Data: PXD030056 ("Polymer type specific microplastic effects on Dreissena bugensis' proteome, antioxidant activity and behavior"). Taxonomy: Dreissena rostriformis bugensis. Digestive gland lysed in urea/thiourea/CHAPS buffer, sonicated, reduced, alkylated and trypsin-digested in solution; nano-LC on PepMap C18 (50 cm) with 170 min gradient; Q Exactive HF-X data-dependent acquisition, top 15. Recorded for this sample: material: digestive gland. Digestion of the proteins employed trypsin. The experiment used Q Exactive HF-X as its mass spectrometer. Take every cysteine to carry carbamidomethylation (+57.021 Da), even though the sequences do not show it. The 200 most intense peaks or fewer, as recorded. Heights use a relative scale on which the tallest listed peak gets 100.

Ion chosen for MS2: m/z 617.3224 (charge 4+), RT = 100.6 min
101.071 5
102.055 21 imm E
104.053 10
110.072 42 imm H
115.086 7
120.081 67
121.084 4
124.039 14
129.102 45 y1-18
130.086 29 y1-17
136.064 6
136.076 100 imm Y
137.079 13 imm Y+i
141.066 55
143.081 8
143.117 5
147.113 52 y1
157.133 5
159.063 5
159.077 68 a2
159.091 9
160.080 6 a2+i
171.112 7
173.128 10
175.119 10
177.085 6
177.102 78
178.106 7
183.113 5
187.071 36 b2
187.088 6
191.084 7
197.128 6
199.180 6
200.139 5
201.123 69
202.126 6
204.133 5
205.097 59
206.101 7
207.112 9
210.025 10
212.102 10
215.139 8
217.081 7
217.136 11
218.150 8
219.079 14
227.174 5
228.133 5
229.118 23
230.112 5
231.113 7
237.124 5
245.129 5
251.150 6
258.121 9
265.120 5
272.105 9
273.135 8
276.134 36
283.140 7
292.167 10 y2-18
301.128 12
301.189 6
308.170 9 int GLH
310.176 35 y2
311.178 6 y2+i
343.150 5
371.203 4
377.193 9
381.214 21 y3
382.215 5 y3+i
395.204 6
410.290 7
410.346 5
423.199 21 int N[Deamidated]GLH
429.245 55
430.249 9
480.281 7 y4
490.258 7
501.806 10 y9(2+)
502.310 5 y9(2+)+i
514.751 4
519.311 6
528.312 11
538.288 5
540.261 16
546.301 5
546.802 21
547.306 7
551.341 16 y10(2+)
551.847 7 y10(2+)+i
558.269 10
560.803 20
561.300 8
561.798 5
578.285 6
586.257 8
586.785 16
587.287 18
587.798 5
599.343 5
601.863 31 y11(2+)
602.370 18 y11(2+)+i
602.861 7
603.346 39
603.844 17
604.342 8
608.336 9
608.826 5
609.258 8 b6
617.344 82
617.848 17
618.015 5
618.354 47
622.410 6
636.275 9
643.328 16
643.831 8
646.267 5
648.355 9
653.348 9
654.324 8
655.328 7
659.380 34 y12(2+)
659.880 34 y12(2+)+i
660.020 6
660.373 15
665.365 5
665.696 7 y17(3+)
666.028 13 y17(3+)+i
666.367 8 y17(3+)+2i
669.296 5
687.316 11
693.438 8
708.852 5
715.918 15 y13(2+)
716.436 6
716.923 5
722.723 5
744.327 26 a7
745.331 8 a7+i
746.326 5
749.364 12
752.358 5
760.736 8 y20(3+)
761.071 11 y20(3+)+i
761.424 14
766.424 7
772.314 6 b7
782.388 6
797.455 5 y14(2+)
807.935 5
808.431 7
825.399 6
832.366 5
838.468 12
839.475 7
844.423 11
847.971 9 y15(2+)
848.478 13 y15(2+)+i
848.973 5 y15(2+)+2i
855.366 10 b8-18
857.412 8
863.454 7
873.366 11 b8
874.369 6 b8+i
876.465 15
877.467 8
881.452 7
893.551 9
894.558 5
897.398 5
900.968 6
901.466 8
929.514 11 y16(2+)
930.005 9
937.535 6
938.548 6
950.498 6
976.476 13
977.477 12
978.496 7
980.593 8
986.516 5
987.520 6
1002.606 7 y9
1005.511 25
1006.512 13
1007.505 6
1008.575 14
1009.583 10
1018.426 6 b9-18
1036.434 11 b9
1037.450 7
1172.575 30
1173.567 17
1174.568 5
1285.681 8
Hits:
* GEN[Deamidated]GLHYTYLDTVGRPVIVAYK [probable, 95%]
Mods: deamidation on N3
Chemical formula: C113H172N28O34
Calculated monoisotopic mass: 2465.2591 Da
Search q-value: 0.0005
From protein: Dolichyl-diphosphooligosaccharide--protein glycosyltransferase subunit 1 (DPMN_005286, A0A9D4MRV9)
Location: 390-411
Precursor neutral mass: 2465.260 Da